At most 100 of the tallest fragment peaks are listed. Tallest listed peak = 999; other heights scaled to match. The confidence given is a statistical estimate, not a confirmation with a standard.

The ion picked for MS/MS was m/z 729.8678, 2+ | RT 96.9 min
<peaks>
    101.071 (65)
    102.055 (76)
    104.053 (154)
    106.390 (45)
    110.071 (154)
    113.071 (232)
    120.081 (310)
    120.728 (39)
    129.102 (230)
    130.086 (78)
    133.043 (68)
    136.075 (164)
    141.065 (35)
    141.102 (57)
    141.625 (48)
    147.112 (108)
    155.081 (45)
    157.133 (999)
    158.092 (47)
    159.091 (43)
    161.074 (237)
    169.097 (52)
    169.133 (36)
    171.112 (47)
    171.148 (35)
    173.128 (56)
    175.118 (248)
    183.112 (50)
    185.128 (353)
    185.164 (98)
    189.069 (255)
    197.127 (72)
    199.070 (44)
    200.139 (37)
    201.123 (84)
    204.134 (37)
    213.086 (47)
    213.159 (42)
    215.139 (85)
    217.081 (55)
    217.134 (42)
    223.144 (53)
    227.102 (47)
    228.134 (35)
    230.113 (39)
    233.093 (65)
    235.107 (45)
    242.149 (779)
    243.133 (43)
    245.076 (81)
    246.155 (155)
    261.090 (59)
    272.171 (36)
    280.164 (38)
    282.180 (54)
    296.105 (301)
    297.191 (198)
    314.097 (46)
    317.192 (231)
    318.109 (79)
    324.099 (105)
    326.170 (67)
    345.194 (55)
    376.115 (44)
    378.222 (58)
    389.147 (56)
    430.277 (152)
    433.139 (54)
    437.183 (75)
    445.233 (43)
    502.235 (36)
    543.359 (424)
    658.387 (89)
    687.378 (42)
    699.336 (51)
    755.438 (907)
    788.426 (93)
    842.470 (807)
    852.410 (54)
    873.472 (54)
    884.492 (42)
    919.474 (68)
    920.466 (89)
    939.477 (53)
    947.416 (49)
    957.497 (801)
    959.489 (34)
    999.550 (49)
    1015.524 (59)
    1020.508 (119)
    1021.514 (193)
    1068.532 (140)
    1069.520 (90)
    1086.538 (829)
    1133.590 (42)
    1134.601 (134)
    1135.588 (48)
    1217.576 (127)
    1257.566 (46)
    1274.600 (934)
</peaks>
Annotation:
102.055,imm. E
104.053,imm. M
157.133,a2
158.092,y1-NH3
161.074,int. GM-CO
171.112,int. IG
175.118,y1
185.128,b2
189.069,int. GM
213.086,int. PD
217.081,int. ED-CO
233.093,int. ME-CO
242.149,b3
245.076,int. ED
246.155,y2
261.090,int. ME
317.192,y3
318.109,int. GME
326.170,int. PDL
376.115,int. MED
378.222,y7^2
430.277,y4
433.139,int. GMED
502.235,b5
543.359,y5
658.387,y6
755.438,y7
842.470,y8
939.477,y9-H2O
957.497,y9
1068.532,y10-H2O
1069.520,y10-NH3
1086.538,y10
1217.576,y11
1257.566,y12-NH3
1274.600,y12
Best match: AIGMEDSPDLLAAR
Estimated confidence: 99%
Modified residues: none; Chemical formula: C61H103N17O22S; Calculated monoisotopic mass: 1457.7184 Da; Precursor error: +1.8 ppm; Explained intensity: 66%; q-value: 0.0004; Protein: Asparagine synthetase [glutamine-hydrolyzing] (Asns, Q61024); Measured neutral mass: 1457.721 Da

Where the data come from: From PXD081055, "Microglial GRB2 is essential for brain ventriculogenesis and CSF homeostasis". Material from Mus musculus was analysed. Conditions of this sample: material: whole brain; genotype: wild type (Grb2 fl/fl control). The sample was digested using trypsin. The measurements used Q Exactive Plus as the mass spectrometer and HCD for fragmentation.